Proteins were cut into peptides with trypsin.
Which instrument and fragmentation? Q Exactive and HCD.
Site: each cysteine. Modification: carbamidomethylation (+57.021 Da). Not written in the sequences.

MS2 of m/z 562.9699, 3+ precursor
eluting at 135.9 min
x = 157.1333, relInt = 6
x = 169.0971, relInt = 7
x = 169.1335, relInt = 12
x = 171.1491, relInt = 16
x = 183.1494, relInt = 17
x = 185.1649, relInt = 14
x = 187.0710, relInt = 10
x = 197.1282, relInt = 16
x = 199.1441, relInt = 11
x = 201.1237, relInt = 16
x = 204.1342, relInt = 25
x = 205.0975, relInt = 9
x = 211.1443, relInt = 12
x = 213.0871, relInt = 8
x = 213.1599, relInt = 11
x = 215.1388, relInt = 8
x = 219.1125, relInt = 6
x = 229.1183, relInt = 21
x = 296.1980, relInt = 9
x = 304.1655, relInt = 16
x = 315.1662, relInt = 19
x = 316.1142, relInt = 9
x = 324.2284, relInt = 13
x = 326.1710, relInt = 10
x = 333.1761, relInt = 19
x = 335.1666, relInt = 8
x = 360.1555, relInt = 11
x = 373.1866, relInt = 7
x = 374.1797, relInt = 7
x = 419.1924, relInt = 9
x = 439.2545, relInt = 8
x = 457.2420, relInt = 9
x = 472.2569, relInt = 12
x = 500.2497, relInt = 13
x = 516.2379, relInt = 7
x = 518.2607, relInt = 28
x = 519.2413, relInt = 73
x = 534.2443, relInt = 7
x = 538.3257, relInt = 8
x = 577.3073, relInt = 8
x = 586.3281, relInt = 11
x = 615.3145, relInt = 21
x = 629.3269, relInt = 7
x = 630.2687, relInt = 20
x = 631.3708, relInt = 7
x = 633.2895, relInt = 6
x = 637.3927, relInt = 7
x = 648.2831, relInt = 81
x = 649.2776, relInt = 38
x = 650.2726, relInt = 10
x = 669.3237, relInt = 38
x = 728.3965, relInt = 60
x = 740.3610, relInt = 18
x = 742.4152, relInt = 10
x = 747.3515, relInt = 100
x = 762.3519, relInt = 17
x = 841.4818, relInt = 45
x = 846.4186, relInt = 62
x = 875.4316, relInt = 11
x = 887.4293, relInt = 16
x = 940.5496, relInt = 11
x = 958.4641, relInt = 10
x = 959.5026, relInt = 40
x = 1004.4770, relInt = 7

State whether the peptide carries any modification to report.
No modifications to list.

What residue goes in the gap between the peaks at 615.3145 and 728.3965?
They sit 113.0820 apart, and that matches leucine or isoleucine (L/I) (residue mass 113.0841).

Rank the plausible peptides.
1) VGFVDPILVVEGEEGK (confident)

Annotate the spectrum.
[(171.15, "internal VV-28"), (183.15, "internal PI-28"), (185.16, "internal LV-28"), (187.07, "internal EG"), (199.14, "internal VV"), (201.12, "internal VE-28"), (204.13, "y2"), (205.10, "internal GF"), (211.14, "internal PI"), (213.09, "internal DP"), (213.16, "internal LV"), (229.12, "internal VE"), (304.17, "b3"), (315.17, "y3-18"), (316.11, "internal EGE"), (324.23, "internal PIL"), (326.17, "internal DPI"), (333.18, "y3"), (374.18, "y7^2"), (419.19, "internal GFVD"), (439.25, "internal DPIL"), (500.25, "b5-18"), (518.26, "b5"), (519.24, "y5"), (615.31, "b6"), (630.27, "y6-18"), (648.28, "y6"), (728.40, "b7"), (747.35, "y7"), (841.48, "b8"), (846.42, "y8"), (940.55, "b9"), (959.50, "y9")]
Probably co-isolated: LADEGFVAFAPDFYK, 3+, precursor 563.94. Ions: y3 457.24, b6 633.29, y5 669.32, y6 740.36, y7 887.43, y8 958.46